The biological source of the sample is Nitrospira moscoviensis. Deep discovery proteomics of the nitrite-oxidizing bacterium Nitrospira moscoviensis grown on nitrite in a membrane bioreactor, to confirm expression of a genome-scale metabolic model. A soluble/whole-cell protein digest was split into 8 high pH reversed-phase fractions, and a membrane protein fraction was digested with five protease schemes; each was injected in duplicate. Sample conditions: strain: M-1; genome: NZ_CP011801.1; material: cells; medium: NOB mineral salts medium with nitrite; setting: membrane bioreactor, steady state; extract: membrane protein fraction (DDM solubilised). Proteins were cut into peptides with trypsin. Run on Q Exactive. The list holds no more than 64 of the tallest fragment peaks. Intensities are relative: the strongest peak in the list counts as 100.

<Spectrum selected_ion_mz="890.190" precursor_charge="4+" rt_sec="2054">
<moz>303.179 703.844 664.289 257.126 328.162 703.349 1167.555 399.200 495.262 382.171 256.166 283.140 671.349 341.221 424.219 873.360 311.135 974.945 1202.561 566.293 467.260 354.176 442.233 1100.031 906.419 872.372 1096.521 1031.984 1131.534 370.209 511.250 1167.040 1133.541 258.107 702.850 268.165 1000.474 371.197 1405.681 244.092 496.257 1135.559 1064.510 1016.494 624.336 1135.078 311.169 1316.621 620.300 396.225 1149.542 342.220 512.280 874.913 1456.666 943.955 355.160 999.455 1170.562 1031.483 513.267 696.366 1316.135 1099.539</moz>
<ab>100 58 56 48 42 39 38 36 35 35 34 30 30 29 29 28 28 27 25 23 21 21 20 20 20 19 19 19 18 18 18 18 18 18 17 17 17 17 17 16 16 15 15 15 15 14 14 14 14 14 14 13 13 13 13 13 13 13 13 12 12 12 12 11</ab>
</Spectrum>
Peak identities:
303.179 y3 +AGR
620.300 y6 +TTD
1405.681 y13
703.349 y13++
906.419 y17++
974.945 y18++ +H
1031.483 y19++ +I
1131.534 y21++ +AE
1167.040 y22++ +A
1202.561 y23++ +A
1316.135 y26++ +GGL
257.126 b3 +AAN
328.162 b4 +A
399.200 b5 +A
512.280 b6 +L
671.349 y13-CH4SO++
1099.539 y21-CH4SO++
311.135 b4-NH3
382.171 b5-NH3
495.262 b6-NH3
566.293 b7-NH3
244.092 internal EGG
256.166 internal AAL
370.209 internal NAAL
1031.984 y19++ isotope
1100.031 y21-CH4SO++ isotope
Suggested sequence: AANAALALTEGGLAAAEIHGYADTRPVM[Oxidation]ANTTDAGR picked at isotope +1
Estimated confidence: long shot, 30%
Competing matches: AAN[Deamidated]AALALTEGGLAAAEIHGYADTRPVM[Oxidation]ANTTDAGR (long shot, 5%)
A deamidated peptide is hard to tell from a heavier isotope of the unmodified one.